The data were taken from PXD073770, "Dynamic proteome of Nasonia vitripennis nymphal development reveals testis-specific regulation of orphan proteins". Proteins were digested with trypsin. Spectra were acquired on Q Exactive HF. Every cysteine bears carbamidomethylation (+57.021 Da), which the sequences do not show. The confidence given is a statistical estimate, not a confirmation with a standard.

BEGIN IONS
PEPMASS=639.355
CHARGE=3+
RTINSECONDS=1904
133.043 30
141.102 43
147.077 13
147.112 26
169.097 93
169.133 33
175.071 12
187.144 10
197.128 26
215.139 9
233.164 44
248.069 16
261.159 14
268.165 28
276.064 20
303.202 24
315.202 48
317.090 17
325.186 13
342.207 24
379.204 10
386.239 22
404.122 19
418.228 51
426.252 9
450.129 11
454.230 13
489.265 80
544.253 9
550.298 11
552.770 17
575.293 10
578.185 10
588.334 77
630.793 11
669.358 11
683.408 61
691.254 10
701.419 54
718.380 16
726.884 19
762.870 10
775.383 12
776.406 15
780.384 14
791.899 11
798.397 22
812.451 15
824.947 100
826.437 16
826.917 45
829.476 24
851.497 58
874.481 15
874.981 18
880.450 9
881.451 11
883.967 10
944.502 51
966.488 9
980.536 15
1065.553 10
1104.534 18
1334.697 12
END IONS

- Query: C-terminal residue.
  Lysine, K.

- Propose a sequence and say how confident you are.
  APVPVQESKEPAPTVAPAK (99%)

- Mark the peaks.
  141.10	a(2)
147.11	y(1)
169.10	b(2)
268.17	b(3)
315.20	y(3)
325.19	PVQ internal
342.21	y(7)^2
386.24	y(4)
426.25	y(9)^2
454.23	PVQE internal
550.30	y(16)^3
669.36	PVQESK internal
683.41	y(7)
718.38	y(14)-NH3^2
726.88	y(14)^2
824.95	y(16)^2
851.50	y(9)
874.48	y(17)^2
874.98	y(17)^2 M+1
980.54	y(10)
1065.55	b(10)